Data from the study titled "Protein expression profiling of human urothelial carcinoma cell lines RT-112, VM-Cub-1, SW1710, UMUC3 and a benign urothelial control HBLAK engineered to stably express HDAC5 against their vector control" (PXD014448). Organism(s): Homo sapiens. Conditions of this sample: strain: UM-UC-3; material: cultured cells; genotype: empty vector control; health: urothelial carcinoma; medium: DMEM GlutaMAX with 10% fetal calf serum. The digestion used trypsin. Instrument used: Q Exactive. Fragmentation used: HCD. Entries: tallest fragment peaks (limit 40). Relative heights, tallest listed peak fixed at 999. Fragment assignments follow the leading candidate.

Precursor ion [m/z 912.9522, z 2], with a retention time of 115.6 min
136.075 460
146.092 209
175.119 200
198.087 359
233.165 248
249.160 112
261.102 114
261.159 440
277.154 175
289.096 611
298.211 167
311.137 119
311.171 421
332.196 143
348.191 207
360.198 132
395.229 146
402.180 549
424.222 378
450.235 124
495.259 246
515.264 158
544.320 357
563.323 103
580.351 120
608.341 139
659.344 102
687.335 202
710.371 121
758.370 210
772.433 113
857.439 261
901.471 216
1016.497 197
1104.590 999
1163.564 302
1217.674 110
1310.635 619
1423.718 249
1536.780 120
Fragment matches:
  175.119 y1 +R
  360.198 y4 +GGA
  544.320 y6 +AI
  659.344 y7 +D
  772.433 y8 +I
  901.471 y9 +E
  1016.497 y10 +D
  1163.564 y11 +F
  1310.635 y12 +F
  1423.718 y13 +I
  289.096 b2 +[Carbamidomethyl]-AC[Carbamidomethyl]
  402.180 b3 +L
  515.264 b4 +I
  261.102 a2
ID: [Carbamidomethyl]-AC[Carbamidomethyl]LIFFDEIDAIGGAR
Posterior probability: 85%
Mods: carbamidomethylation on the N-terminus and carbamidomethylation on C2; Monoisotopic mass: 1823.8876 Da; Matched intensity: 38%; Backbone bonds with an ion: 11 of 15; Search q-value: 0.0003; Organism: Homo sapiens; Observed mass: 1823.890 Da; Stretches of unproven order: A1-C2, A11-I12, G13-A15